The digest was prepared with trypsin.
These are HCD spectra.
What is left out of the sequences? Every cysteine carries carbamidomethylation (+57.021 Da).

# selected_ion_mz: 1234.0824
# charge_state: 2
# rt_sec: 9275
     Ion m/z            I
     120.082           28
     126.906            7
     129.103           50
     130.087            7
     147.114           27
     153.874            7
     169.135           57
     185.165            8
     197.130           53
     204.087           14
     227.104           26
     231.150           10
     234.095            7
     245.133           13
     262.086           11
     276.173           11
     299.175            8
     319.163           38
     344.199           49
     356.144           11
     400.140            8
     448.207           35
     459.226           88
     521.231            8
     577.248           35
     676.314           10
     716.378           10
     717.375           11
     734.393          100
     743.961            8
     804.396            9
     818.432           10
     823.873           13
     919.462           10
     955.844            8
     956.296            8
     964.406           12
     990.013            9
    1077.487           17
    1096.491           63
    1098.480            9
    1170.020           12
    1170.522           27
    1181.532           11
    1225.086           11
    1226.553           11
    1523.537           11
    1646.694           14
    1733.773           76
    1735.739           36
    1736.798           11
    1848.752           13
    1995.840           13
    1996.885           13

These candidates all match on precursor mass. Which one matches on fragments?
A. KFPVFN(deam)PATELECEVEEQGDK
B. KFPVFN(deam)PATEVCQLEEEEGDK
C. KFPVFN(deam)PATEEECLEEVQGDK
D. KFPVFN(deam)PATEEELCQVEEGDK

D - KFPVFN(deam)PATEEELCQVEEGDK.

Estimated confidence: 99%
Marked peaks: imm. F at 120.082, y1-H2O at 129.103, y1-NH3 at 130.087, y1 at 147.114, internal PV-CO at 169.135, internal PV at 197.130, b2 at 276.173, y3 at 319.163, internal FPV at 344.199, y4 at 448.207, internal PVFN(deam) at 459.226, y5 at 577.248, y6 at 676.314, b6-H2O at 716.378, b6-NH3 at 717.375, b6 at 734.393, b14-NH3^2 at 823.873, y8 at 964.406, y9 at 1077.487, y19^2 at 1096.491, y20^2 at 1170.020, y20^2 M+1 at 1170.522, precursor-H2O^2 at 1225.086, y15 at 1733.773, y16 at 1848.752, y17 at 1995.840